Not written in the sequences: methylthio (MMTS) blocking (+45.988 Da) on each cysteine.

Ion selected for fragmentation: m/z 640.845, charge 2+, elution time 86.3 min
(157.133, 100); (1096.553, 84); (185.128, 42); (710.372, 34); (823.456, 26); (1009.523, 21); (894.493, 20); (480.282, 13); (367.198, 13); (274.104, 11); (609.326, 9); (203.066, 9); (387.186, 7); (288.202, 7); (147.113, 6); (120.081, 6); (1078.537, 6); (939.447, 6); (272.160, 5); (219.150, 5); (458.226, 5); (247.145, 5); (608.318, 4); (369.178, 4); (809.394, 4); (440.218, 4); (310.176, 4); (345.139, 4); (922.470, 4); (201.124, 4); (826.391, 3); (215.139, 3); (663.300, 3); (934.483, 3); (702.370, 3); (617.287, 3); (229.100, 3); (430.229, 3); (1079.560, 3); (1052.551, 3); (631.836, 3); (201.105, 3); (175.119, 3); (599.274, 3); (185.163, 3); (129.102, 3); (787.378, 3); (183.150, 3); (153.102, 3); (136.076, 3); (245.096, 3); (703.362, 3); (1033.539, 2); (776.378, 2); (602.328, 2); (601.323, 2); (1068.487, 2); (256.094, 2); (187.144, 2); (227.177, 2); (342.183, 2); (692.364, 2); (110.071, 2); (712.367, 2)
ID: ALSDALTELGYK
Probability correct: 99%
Modified residues: none; Elemental formula: C57H93N13O20; Bonds covered: 10 of 11; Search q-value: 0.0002; Protein: Serine hydroxymethyltransferase (Shmt1, Q6TXG7); Location: 534-545; Precursor neutral mass: 1279.675 Da; Residues whose order the peaks leave open: A1-L2
Annotation: y1 147.113 | y2 310.176 | y3 367.198 | y4 480.282 | y5 609.326 | y6 710.372 | y7 823.456 | y8 894.493 | y9 1009.523 | y10 1096.553 | b2 185.128 | b3 272.160 | b4 387.186 | b5 458.226 | y1-H2O 129.102 | y6-H2O 692.364 | y10-H2O 1078.537 | b4-H2O 369.178 | b5-H2O 440.218 | a2 157.133 | a5 430.229 | parent-H2O++ 631.836 | int. LT-CO 187.144 | int. LS 201.124 | int. SD 203.066 | int. LT 215.139 | int. SDA-H2O 256.094 | int. SDA 274.104 | immonium Y 136.076

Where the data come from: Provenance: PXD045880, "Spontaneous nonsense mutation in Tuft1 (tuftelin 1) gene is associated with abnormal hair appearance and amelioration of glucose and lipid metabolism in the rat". Taxon: Rattus norvegicus. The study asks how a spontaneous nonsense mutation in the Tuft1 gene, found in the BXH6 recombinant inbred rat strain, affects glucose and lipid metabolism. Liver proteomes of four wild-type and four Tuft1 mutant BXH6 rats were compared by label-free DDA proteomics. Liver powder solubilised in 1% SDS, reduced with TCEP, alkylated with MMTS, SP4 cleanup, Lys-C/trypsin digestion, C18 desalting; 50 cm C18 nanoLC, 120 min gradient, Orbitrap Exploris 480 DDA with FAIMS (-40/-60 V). Protease for the digest: trypsin. For these measurements the instrument was Orbitrap Exploris 480 and fragmentation was done by HCD.